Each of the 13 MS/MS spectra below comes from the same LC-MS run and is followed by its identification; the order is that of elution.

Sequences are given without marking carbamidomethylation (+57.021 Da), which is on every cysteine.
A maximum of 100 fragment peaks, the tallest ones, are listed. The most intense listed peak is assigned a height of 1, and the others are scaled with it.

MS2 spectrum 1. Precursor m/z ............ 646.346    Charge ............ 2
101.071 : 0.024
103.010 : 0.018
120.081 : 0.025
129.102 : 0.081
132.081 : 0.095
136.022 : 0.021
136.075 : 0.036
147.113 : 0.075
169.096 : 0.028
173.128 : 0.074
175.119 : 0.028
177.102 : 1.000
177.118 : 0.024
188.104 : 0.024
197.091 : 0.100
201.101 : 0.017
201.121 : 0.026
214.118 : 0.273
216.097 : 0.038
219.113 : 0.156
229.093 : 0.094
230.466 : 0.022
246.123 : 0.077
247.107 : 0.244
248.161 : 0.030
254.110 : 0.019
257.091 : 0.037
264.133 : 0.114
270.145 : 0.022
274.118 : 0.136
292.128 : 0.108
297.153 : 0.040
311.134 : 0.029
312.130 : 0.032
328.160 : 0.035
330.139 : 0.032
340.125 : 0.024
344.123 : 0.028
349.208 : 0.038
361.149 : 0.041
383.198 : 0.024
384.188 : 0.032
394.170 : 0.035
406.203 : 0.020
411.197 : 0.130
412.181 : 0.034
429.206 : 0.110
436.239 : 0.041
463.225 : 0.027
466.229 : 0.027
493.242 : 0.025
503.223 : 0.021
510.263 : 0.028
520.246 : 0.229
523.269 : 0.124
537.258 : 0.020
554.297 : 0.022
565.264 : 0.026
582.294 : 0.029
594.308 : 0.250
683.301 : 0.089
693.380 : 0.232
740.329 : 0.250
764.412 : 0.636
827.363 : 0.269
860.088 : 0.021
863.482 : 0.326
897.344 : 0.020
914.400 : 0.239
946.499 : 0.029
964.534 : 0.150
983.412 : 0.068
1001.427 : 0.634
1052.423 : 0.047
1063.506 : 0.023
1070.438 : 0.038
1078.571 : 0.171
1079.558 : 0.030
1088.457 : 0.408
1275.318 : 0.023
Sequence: VNNTVAVASSTTK [firm]
Modifications: none
Calculated monoisotopic mass: 1290.6779 Da
Explained intensity: 36%
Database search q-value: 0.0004
Ion assignments:
147.113: y1
248.161: y2
349.208: y3
436.239: y4
523.269: y5
594.308: y6
693.380: y7
764.412: y8
863.482: y9
964.534: y10
1078.571: y11
214.118: b2
328.160: b3
429.206: b4
129.102: y1-18
197.091: b2-17
311.134: b3-17
411.197: b4-18
412.181: b4-17
510.263: b5-18
582.294: b6-17
312.130: NNT-18 internal
330.139: NNT internal

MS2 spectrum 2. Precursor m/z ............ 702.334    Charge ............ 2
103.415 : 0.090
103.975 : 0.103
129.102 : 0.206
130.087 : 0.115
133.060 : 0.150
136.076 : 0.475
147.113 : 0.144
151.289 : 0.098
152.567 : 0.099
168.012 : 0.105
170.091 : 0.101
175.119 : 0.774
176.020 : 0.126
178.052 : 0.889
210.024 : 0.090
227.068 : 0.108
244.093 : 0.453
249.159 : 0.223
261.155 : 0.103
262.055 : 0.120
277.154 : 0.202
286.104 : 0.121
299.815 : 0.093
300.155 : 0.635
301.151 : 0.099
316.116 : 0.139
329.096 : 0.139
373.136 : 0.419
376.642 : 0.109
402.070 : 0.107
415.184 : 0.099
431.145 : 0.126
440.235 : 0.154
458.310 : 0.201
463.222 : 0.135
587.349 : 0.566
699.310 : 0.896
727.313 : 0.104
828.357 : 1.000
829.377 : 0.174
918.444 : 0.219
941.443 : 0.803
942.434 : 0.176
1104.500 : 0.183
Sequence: ADIYLEGSDQHR [firm]
Modifications: none
Calculated monoisotopic mass: 1402.6477 Da
Explained intensity: 52%
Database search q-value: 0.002
Ion assignments:
175.119: y1
440.235: y3
699.310: y6
828.357: y7
941.443: y8
1104.500: y9
300.155: b3
463.222: b4
244.093: DQ internal
249.159: IY-28 internal
277.154: IY internal
136.076: imm(Y)

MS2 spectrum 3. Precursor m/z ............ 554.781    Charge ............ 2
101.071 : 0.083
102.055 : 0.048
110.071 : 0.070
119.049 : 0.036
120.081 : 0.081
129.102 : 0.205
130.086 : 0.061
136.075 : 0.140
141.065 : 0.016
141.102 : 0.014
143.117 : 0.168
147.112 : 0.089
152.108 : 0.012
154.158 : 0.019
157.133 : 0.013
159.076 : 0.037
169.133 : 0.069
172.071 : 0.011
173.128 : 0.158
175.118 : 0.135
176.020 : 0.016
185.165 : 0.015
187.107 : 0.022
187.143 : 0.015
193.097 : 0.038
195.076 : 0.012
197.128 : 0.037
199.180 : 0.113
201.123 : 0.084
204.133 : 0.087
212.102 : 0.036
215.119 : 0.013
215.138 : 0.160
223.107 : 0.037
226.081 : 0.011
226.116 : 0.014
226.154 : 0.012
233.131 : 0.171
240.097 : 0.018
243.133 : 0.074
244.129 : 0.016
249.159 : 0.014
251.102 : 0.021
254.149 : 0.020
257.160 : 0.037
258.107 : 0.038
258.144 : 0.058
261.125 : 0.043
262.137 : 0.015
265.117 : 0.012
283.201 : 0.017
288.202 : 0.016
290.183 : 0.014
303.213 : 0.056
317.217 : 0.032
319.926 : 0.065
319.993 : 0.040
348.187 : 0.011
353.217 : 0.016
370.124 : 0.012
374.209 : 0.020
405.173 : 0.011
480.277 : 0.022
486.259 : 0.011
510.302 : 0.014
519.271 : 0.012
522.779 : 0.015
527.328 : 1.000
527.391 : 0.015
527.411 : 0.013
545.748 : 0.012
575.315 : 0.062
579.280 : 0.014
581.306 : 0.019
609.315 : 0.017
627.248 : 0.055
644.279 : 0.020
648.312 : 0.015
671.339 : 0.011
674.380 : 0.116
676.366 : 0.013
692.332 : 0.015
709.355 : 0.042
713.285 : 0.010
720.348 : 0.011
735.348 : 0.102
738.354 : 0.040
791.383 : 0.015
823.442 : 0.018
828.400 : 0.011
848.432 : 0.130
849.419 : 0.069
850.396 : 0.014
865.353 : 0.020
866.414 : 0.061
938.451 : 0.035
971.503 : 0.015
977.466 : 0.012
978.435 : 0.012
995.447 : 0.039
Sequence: M(ox)IISEGSIDK [good]
Modifications: oxidation on M1
Calculated monoisotopic mass: 1107.5482 Da
Explained intensity: 19%
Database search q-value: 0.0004
Ion assignments:
147.112: y1
262.137: y2
519.271: y5
648.312: y6
735.348: y7
848.432: y8
261.125: b2
374.209: b3
129.102: y1-18
130.086: y1-17
244.129: y2-18
197.128: b2-64
233.131: a2
522.779: precursor-64^2
102.055: imm(E)

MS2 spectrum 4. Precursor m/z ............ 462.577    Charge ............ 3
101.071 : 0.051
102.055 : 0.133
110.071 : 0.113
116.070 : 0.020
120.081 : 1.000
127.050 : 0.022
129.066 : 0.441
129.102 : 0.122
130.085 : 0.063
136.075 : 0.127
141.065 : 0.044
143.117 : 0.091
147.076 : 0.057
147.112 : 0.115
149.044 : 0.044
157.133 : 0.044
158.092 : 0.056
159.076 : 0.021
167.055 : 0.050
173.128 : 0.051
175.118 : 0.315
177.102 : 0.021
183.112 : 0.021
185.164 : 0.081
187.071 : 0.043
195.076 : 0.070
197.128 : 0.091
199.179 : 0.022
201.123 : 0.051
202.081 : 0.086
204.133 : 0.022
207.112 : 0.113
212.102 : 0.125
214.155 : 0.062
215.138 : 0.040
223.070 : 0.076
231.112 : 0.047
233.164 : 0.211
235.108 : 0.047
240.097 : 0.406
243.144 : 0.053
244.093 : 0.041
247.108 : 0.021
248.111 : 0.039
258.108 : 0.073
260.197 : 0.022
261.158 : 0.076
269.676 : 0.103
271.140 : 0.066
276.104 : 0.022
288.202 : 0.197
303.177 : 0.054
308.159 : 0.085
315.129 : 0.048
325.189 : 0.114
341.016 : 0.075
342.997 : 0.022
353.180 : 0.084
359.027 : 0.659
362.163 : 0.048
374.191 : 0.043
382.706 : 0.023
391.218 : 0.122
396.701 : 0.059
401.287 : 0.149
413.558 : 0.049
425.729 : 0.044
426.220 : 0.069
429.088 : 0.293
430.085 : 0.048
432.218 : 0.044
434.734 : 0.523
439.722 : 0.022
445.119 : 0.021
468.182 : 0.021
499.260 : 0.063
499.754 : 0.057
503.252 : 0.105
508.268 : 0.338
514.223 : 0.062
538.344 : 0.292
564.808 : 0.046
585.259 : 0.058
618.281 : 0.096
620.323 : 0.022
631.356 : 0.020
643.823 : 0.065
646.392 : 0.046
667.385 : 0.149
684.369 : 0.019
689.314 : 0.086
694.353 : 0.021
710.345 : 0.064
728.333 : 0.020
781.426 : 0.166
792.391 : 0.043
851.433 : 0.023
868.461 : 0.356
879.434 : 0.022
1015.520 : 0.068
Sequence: EQLFSNEHILR [firm]
Modifications: none
Calculated monoisotopic mass: 1384.7099 Da
Explained intensity: 56%
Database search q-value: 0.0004
Ion assignments:
175.118: y1
288.202: y2
401.287: y3
538.344: y4
269.676: y4^2
667.385: y5
781.426: y6
391.218: y6^2
868.461: y7
434.734: y7^2
1015.520: y8
508.268: y8^2
564.808: y9^2
258.108: b2
158.092: y1-17
325.189: y5-18^2
382.706: y6-17^2
851.433: y7-17
425.729: y7-18^2
426.220: y7-17^2
499.260: y8-18^2
499.754: y8-17^2
620.323: y10-17^2
240.097: b2-18
353.180: b3-18
102.055: a1
202.081: SN internal
207.112: FS-28 internal
233.164: LF-28 internal
235.108: FS internal
244.093: NE internal
261.158: LF internal
468.182: SNEH internal
101.071: imm(Q)
110.071: imm(H)
120.081: imm(F)

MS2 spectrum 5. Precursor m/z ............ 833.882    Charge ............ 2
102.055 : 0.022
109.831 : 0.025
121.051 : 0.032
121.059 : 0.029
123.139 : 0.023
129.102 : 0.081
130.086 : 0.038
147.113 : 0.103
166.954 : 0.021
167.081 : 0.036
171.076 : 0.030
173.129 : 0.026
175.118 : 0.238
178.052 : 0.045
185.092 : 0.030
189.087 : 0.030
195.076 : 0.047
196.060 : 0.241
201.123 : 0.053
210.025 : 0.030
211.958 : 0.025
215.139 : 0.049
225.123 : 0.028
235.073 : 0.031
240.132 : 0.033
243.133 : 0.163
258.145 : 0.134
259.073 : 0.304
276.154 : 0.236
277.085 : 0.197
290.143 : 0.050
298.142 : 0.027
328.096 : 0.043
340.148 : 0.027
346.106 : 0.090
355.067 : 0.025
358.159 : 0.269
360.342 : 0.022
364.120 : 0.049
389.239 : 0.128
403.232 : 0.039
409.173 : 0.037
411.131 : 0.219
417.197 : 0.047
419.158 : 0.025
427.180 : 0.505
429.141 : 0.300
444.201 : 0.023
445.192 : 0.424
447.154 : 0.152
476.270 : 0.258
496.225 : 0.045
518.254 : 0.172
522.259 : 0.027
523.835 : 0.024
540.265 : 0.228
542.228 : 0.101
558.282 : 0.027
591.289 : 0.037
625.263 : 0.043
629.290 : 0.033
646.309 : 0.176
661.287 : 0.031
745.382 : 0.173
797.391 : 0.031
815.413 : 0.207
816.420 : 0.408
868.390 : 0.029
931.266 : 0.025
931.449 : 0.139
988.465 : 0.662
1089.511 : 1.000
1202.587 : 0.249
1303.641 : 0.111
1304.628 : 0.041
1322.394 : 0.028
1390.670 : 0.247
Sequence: EM(ox)STLTGDAVQDIDR [firm]
Modifications: oxidation on M2
Calculated monoisotopic mass: 1665.7516 Da
Explained intensity: 50%
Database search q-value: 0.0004
Ion assignments:
175.118: y1
290.143: y2
403.232: y3
518.254: y4
646.309: y5
745.382: y6
816.420: y7
931.449: y8
988.465: y9
1089.511: y10
1202.587: y11
1303.641: y12
1390.670: y13
277.085: b2
364.120: b3
629.290: y5-17
259.073: b2-18
346.106: b3-18
447.154: b4-18
661.287: b6-18
102.055: a1
171.076: ST-18 internal
189.087: ST internal
215.139: TL internal
235.073: M(ox)S internal

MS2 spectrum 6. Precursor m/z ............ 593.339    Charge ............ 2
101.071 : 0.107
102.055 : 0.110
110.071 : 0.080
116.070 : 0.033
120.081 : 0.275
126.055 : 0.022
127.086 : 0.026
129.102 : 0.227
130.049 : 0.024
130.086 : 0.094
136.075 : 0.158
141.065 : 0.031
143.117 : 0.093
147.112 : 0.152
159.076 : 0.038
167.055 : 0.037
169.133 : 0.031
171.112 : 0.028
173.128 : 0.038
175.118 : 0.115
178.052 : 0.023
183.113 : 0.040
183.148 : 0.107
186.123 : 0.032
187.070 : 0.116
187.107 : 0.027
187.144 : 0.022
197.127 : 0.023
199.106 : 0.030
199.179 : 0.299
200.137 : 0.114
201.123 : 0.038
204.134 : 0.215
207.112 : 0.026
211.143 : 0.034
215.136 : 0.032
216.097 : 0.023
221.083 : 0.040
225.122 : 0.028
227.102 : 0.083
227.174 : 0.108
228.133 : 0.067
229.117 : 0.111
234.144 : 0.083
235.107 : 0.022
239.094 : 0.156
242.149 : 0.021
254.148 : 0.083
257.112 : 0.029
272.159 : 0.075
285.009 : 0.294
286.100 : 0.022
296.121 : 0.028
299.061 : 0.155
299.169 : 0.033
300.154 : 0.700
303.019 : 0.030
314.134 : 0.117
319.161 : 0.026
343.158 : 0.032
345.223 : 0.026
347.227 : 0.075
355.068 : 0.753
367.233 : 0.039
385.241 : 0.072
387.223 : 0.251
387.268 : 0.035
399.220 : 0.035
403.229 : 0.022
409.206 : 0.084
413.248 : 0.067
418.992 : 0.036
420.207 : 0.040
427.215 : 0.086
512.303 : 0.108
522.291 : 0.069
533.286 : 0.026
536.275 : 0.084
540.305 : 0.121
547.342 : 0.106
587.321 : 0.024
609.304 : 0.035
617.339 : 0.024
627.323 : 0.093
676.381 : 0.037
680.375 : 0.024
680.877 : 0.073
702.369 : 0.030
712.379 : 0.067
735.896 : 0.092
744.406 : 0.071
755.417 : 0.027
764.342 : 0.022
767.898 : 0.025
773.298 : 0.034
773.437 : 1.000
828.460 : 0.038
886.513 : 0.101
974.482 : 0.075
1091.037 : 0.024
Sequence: ADLLPESILSK [firm]
Modifications: none
Calculated monoisotopic mass: 1184.6653 Da
Explained intensity: 36%
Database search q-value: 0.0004
Ion assignments:
147.112: y1
234.144: y2
347.227: y3
547.342: y5
676.381: y6
773.437: y7
387.223: y7^2
886.513: y8
187.070: b2
300.154: b3
129.102: y1-18
130.086: y1-17
159.076: a2
272.159: a3
296.121: PES-18 internal
314.134: PES internal
427.215: LPES internal
102.055: imm(E)

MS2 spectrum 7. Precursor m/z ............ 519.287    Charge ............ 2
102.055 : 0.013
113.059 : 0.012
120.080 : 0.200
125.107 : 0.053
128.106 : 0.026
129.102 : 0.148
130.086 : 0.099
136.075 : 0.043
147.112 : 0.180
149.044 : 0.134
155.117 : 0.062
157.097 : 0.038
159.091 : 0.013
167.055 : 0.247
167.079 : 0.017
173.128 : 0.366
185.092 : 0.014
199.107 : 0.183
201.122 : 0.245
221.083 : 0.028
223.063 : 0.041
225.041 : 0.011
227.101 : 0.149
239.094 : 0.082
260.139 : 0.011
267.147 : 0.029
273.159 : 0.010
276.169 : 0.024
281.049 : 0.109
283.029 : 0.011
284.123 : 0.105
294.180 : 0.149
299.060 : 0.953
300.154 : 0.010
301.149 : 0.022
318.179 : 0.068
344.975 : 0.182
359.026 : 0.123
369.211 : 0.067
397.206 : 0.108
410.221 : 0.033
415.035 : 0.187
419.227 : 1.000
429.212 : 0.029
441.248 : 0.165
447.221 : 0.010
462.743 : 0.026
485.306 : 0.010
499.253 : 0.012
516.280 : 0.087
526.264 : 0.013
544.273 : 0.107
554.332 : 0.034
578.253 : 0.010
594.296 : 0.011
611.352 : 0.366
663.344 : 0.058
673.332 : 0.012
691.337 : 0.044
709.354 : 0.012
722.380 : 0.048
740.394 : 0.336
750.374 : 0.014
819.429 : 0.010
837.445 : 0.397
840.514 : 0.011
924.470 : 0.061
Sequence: LSPEGLFFK [firm]
Modifications: none
Calculated monoisotopic mass: 1036.5593 Da
Explained intensity: 63%
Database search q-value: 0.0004
Ion assignments:
147.112: y1
294.180: y2
441.248: y3
554.332: y4
611.352: y5
740.394: y6
837.445: y7
419.227: y7^2
924.470: y8
462.743: y8^2
201.122: b2
129.102: y1-18
130.086: y1-17
276.169: y2-18
722.380: y6-18
819.429: y7-18
410.221: y7-18^2
173.128: a2
157.097: SP-28 internal
167.079: SP-18 internal
185.092: SP internal
199.107: PE-28 internal
227.101: PE internal
284.123: PEG internal
300.154: EGL internal
318.179: GLF internal
397.206: PEGL internal
447.221: EGLF internal
544.273: PEGLF internal
691.337: PEGLFF internal
102.055: imm(E)
120.080: imm(F)

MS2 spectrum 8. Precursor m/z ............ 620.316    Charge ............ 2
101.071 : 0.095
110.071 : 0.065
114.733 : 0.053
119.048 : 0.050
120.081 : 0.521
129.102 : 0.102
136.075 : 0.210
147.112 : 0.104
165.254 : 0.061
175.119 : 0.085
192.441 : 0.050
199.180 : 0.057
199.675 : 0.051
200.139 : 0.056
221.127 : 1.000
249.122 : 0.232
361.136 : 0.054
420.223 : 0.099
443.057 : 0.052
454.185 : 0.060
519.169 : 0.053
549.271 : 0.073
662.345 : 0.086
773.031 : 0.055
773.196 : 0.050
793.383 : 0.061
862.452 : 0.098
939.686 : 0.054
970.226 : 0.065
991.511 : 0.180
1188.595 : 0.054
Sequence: TFESILESWK [firm]
Modifications: none
Calculated monoisotopic mass: 1238.6183 Da
Explained intensity: 64%
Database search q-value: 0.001
Ion assignments:
147.112: y1
420.223: y3
549.271: y4
662.345: y5
862.452: y7
991.511: y8
249.122: b2
129.102: y1-18
221.127: a2
120.081: imm(F)

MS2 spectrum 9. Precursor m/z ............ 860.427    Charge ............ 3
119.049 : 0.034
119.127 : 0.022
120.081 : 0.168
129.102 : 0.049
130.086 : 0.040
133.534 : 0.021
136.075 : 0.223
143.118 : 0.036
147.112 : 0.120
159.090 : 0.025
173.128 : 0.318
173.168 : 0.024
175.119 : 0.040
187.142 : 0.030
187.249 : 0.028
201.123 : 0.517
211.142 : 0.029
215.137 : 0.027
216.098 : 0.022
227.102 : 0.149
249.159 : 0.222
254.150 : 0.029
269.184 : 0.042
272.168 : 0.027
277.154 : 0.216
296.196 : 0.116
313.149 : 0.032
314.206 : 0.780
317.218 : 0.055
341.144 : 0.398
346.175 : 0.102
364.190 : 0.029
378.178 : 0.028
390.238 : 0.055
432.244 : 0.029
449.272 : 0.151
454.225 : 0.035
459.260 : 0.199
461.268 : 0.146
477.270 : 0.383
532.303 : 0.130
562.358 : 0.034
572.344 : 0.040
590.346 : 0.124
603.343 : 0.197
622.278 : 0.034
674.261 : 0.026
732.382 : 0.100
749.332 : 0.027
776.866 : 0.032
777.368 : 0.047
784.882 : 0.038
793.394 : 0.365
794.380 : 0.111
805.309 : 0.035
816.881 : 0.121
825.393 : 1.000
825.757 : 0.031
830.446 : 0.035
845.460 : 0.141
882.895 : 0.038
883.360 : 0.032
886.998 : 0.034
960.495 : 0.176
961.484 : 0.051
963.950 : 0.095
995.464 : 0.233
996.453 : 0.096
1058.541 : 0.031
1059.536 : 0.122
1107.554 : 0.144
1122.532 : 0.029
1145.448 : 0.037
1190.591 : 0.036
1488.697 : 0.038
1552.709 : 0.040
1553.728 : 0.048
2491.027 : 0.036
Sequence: SILYIPENPPSNM(ox)FDLEAAGSGLK [firm]
Modifications: oxidation on M13
Calculated monoisotopic mass: 2578.2625 Da
Explained intensity: 82%
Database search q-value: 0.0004
Ion assignments:
147.112: y1
317.218: y3
461.268: y5
532.303: y6
603.343: y7
732.382: y8
845.460: y9
960.495: y10
1107.554: y11
1552.709: y15
776.866: y15^2
825.393: y16^2
995.464: y19^2
201.123: b2
314.206: b3
477.270: b4
590.346: b5
129.102: y1-18
130.086: y1-17
1190.591: y12-64
793.394: y16-64^2
816.881: y16-17^2
296.196: b3-18
459.260: b4-18
572.344: b5-18
173.128: a2
449.272: a4
562.358: a5
211.142: IP internal
216.098: AGS internal
227.102: PE internal
249.159: LY-28 internal
277.154: LY internal
341.144: PEN internal
390.238: ILY internal
454.225: IPEN internal
622.278: PENPPS internal
120.081: imm(F)
136.075: imm(Y)
777.368: y15^2 13C

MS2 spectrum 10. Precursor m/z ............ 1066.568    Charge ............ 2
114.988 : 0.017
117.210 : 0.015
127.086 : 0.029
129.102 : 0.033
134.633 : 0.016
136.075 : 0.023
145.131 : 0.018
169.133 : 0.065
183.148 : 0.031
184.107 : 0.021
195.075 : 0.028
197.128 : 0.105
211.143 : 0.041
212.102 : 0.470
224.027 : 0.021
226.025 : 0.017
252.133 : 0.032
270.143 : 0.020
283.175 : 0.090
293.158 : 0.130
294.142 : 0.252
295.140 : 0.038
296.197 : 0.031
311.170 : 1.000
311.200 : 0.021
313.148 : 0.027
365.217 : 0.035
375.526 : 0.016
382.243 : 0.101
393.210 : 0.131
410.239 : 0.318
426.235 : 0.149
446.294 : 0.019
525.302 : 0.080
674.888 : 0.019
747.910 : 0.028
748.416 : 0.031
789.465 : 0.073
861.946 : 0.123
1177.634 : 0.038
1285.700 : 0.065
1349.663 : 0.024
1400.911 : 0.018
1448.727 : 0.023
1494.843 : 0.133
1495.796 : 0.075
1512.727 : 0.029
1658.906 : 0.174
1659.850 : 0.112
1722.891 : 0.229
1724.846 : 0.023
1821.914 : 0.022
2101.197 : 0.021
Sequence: NPVVPLYGDM(ox)QITLESLVK [good]
Modifications: oxidation on M10
Calculated monoisotopic mass: 2131.1235 Da
Explained intensity: 73%
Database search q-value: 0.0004
Ion assignments:
446.294: y4
789.465: y7
1177.634: y10
1722.891: y15
861.946: y15^2
212.102: b2
311.170: b3
410.239: b4
129.102: y1-18
1285.700: y12-64
195.075: b2-17
293.158: b3-18
294.142: b3-17
393.210: b4-17
184.107: a2
283.175: a3
382.243: a4
169.133: PV-28 internal
183.148: PL-28 internal
197.128: PV internal
211.143: PL internal
296.197: PVV internal
136.075: imm(Y)

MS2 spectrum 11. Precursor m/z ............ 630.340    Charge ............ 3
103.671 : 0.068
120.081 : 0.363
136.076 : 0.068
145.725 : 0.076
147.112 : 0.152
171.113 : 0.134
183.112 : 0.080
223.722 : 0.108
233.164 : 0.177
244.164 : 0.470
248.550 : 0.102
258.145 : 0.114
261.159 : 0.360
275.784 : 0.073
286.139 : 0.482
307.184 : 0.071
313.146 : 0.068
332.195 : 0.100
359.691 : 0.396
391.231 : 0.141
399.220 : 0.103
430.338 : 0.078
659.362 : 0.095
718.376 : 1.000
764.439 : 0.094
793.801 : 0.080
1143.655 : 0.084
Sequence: DGILFLAVDNLPTEFPK [good]
Modifications: none
Calculated monoisotopic mass: 1887.9982 Da
Explained intensity: 78%
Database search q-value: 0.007
Ion assignments:
147.112: y1
244.164: y2
391.231: y3
718.376: y6
359.691: y6^2
286.139: b3
399.220: b4
258.145: a3
171.113: GI internal
233.164: LF-28 internal
261.159: LF internal
332.195: FLA internal
120.081: imm(F)

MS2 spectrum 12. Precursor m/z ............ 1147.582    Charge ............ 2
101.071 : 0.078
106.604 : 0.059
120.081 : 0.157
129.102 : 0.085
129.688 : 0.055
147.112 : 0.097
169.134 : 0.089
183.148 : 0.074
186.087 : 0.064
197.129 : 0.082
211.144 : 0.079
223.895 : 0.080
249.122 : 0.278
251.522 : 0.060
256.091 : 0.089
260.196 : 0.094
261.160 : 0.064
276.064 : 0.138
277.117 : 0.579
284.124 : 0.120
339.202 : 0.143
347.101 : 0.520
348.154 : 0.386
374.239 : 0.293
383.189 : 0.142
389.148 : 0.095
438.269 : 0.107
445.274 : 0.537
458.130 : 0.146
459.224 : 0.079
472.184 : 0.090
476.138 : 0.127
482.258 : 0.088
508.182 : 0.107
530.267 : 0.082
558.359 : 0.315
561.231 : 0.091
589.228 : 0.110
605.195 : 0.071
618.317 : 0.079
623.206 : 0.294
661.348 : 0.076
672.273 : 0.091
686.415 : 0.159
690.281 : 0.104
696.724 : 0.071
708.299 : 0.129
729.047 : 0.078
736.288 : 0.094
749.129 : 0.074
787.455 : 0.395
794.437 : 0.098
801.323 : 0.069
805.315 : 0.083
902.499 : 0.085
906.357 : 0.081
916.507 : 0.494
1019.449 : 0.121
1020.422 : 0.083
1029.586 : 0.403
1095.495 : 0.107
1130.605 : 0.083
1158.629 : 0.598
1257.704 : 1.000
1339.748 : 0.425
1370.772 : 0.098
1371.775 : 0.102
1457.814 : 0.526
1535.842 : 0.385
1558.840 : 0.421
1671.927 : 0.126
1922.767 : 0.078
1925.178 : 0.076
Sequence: FEACDLTSIVELETQIANIK [firm]
Modifications: only the fixed ones
Calculated monoisotopic mass: 2293.1512 Da
Explained intensity: 69%
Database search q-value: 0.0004
Ion assignments:
147.112: y1
260.196: y2
374.239: y3
445.274: y4
558.359: y5
686.415: y6
787.455: y7
916.507: y8
1029.586: y9
1158.629: y10
1257.704: y11
1370.772: y12
1457.814: y13
1558.840: y14
1671.927: y15
277.117: b2
348.154: b3
508.182: b4
623.206: b5
736.288: b6
129.102: y1-18
605.195: b5-18
906.357: b8-18
1019.449: b9-18
249.122: a2
708.299: a6
186.087: AN internal
276.064: CD internal
347.101: ACD internal
389.148: CDL internal
476.138: EACD internal
101.071: imm(Q)
120.081: imm(F)
1371.775: y12 13C

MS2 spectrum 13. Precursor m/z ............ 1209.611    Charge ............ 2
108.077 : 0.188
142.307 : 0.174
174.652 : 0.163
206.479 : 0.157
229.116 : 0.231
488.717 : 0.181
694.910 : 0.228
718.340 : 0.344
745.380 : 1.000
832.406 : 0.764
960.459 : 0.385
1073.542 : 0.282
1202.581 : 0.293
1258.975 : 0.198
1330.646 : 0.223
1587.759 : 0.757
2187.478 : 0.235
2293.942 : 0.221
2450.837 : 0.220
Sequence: DLVENFIGSLQEIQSPSLSGER [good]
Modifications: none
Calculated monoisotopic mass: 2417.2074 Da
Explained intensity: 69%
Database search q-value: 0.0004
Ion assignments:
745.380: y7
832.406: y8
960.459: y9
1073.542: y10
1202.581: y11
1330.646: y12
1587.759: y15
229.116: b2
718.340: b6

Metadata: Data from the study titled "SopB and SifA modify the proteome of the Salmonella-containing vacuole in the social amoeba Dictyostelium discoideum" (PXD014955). The study's record names Dictyostelium discoideum and Salmonella enterica subsp. enterica serovar Typhimurium str. 14028S. Recorded for this sample: fraction: gel slice 3. Digestion enzyme: trypsin. How were the spectra acquired? On Q Exactive, using HCD.